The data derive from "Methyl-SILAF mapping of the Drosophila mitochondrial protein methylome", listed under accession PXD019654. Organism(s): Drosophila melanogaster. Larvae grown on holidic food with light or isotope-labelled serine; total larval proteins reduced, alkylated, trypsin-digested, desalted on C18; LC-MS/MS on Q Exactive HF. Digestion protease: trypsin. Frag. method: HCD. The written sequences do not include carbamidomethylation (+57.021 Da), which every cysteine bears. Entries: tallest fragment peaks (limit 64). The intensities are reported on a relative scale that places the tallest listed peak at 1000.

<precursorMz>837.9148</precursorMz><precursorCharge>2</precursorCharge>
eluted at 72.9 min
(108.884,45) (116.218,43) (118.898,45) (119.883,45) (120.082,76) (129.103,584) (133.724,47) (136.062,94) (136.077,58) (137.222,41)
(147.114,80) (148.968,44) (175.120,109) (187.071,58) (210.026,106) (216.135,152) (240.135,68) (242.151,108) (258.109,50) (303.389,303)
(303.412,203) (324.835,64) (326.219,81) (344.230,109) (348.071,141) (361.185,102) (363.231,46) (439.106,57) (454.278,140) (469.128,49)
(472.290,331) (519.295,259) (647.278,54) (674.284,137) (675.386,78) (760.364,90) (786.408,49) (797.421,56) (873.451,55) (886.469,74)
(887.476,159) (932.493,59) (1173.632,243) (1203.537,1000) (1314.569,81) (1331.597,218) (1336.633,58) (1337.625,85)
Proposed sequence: SKKQPEEYEAFYR
Confidence: 0.90
Formula: C76H111N19O24
Calculated monoisotopic mass: 1673.8049 Da
Error: +6.0 ppm
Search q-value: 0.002
Protein match: Heat shock protein 75 kDa, mitochondrial (Trap1, A1Z6L9)
Measured neutral mass: 1673.815 Da
Order taken from the database: S1-K2, P5-Y12
Fragment matches:
(108.884,45) [unknown] (116.218,43) [unknown] (118.898,45) [unknown] (119.883,45) [unknown] (120.082,76) [immonium F] (129.103,584) [unknown] (133.724,47) [unknown] (136.062,94) [unknown] (136.077,58) [immonium Y] (137.222,41) [unknown]
(147.114,80) [unknown] (148.968,44) [unknown] (175.120,109) [y1] (187.071,58) [unknown] (210.026,106) [unknown] (216.135,152) [b2] (240.135,68) [unknown] (242.151,108) [unknown] (258.109,50) [unknown] (303.389,303) [unknown]
(303.412,203) [unknown] (324.835,64) [unknown] (326.219,81) [b3-H2O] (344.230,109) [b3] (348.071,141) [unknown] (361.185,102) [unknown] (363.231,46) [unknown] (439.106,57) [unknown] (454.278,140) [b4-H2O] (469.128,49) [unknown]
(472.290,331) [b4] (519.295,259) [unknown] (647.278,54) [unknown] (674.284,137) [unknown] (675.386,78) [unknown] (760.364,90) [unknown] (786.408,49) [unknown] (797.421,56) [unknown] (873.451,55) [unknown] (886.469,74) [unknown]
(887.476,159) [unknown] (932.493,59) [unknown] (1173.632,243) [unknown] (1203.537,1000) [y9] (1314.569,81) [y10-NH3] (1331.597,218) [y10] (1336.633,58) [unknown] (1337.625,85) [unknown]